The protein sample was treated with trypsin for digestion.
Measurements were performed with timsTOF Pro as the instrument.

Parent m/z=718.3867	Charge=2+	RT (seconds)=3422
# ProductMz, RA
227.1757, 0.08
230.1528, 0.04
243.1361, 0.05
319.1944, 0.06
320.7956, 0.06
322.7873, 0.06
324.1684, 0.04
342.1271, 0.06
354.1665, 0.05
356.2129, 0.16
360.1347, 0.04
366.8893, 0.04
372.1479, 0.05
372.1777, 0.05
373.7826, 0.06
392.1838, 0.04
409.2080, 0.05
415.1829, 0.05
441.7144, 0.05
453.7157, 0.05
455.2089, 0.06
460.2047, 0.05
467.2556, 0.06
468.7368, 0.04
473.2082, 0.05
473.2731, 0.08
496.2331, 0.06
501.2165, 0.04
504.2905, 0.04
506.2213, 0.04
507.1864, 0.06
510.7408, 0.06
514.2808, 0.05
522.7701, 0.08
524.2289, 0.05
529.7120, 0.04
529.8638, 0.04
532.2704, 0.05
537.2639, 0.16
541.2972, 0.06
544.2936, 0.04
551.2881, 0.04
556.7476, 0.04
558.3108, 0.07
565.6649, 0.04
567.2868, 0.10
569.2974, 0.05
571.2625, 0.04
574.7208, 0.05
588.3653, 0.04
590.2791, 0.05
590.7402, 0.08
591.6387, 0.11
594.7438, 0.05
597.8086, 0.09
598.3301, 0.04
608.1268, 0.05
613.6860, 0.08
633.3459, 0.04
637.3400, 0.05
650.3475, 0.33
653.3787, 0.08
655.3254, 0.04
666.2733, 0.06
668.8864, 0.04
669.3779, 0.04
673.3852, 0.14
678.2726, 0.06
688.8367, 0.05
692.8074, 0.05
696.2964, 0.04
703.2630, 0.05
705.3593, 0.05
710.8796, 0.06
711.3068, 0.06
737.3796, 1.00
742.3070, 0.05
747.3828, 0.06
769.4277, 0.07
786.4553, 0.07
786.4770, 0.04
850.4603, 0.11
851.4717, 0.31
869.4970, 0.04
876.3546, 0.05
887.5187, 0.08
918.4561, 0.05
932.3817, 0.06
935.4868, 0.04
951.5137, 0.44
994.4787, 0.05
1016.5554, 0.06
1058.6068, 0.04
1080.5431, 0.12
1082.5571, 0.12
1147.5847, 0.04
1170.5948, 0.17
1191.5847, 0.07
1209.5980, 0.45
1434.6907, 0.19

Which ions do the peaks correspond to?
y3 +ATK = 319.1944, y5 +AM[+15.9949] = 537.2639, y6 +I = 650.3475, y7 +S = 737.3796, y8 +I = 850.4603, y9 +T = 951.5137, y10 +E = 1080.5431, y11 +E = 1209.5980, b2 +LI = 227.1757, b3 +E = 356.2129, y2-H2O = 230.1528, y7-CH4SO = 673.3852, y9-H2O^2 = 467.2556, y10-CH4SO = 1016.5554, y10-NH3^2 = 532.2704, y11-H2O = 1191.5847, b11-H2O = 1170.5948, internal EET-H2O = 342.1271, internal EET = 360.1347

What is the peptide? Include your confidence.
LIEETISIAM[+15.9949]ATK (confidence 0.99)

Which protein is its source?
Golgi SNAP receptor complex member 1 (GOSR1, Q2TBU3), residues 176 to 188.

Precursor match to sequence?
Calculation gives m/z 718.3893, hence an error of -3.6 ppm.

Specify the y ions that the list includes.
y3, y5, y6, y7, y8, y9, y10 and y11.

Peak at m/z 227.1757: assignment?
Ion b2 is the peak at m/z 227.1757: the first 2 residues (LI), charge 1+.